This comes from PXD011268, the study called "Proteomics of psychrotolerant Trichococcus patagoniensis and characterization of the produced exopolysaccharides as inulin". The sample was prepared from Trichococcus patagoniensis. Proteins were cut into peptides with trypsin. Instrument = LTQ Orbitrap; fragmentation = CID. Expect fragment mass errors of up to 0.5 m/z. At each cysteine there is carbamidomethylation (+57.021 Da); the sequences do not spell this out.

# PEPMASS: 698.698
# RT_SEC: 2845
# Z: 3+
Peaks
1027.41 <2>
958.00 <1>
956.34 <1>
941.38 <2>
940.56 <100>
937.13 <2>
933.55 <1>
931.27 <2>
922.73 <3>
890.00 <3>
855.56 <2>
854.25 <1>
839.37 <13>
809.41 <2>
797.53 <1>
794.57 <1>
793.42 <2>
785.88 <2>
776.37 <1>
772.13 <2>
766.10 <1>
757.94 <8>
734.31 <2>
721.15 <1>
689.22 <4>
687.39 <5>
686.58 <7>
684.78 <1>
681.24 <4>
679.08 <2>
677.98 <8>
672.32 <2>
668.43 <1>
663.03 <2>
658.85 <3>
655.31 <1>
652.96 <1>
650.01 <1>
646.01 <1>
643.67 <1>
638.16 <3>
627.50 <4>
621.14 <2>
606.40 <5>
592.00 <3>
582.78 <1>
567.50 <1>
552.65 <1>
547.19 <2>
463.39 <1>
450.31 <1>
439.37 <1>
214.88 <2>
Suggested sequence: TITTYEELVNELDEIRR
Conf.: high, 90%
Not ruled out: n/a
Modifications: none; Share of listed intensity explained: 56%; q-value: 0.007; Measured neutral mass: 2093.072 Da
Peak identities: 940.56 y15^2+, 839.37 y13^2+, 757.94 y12^2+, 627.50 y15^3+, 890.00 y14^2+